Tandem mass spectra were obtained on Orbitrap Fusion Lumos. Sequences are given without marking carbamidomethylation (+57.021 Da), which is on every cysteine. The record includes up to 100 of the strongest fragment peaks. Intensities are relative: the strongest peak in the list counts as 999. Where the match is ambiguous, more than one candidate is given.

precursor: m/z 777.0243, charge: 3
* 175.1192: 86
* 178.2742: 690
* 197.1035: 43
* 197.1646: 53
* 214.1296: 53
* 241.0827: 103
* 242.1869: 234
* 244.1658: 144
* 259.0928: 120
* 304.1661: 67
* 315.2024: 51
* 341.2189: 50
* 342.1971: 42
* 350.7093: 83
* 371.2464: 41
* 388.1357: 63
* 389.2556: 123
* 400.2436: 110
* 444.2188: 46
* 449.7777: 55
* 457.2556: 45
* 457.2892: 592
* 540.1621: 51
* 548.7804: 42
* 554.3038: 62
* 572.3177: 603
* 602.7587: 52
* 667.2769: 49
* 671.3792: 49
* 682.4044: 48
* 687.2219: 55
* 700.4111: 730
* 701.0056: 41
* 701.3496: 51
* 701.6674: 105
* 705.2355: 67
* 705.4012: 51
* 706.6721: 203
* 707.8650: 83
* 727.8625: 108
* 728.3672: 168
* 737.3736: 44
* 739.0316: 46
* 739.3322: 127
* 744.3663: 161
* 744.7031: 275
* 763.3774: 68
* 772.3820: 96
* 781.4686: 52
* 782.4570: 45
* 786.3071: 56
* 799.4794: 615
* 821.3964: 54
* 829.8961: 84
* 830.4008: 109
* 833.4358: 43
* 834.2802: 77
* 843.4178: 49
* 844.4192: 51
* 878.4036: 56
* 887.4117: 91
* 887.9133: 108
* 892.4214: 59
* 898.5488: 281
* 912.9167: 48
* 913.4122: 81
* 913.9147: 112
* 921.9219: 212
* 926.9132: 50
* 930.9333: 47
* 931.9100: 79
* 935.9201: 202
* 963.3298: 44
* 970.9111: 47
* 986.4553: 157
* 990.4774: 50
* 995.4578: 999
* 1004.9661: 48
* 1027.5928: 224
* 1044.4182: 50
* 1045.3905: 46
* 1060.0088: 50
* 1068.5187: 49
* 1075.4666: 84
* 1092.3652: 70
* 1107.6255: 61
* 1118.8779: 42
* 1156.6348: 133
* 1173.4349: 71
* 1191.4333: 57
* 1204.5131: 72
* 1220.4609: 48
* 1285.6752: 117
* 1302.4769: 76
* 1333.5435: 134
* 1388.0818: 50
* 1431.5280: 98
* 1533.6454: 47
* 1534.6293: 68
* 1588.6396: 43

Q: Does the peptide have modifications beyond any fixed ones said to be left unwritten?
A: Yes. Reportable: phosphorylation on S4.

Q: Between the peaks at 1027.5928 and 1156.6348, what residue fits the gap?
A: The spacing comes out at 129.0420. That corresponds to glutamate (E), residue mass 129.0426.

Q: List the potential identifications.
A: LKFS[+79.9663]DDEEEEEVVKDGRPK (99%)

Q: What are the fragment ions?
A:
244.1658 → y2
457.2892 → y4
572.3177 → y5
700.4111 → y6
350.7093 → y6 2+
799.4794 → y7
400.2436 → y7 2+
898.5488 → y8
449.7777 → y8 2+
1027.5928 → y9
1156.6348 → y10
1285.6752 → y11
707.8650 → y12 2+
772.3820 → y13 2+
829.8961 → y14 2+
887.4117 → y15 2+
970.9111 → y16 2+
739.3322 → y18 3+
242.1869 → b2
389.2556 → b3
786.3071 → b6
1173.4349 → b9
1302.4769 → b10
1431.5280 → b11
554.3038 → y5-H2O
682.4044 → y6-H2O
342.1971 → y6-NH3 2+
781.4686 → y7-H2O
782.4570 → y7-NH3
763.3774 → y13-H2O 2+
878.4036 → y15-H2O 2+
921.9219 → y16-H3PO4 2+
995.4578 → y17-H3PO4 2+
371.2464 → b3-H2O
1075.4666 → b9-H3PO4
1204.5131 → b10-H3PO4
602.7587 → b10-H3PO4 2+
1333.5435 → b11-H3PO4
667.2769 → b11-H3PO4 2+
887.9133 → b15-H3PO4 2+
744.3663 → prec-H3PO4 3+
214.1296 → internal GR
241.0827 → internal EE-H2O
259.0928 → internal EE
388.1357 → internal EEE
457.2556 → internal KDGR
744.7031 → prec-H3PO4 3+ M+1
830.4008 → y14 2+ M+1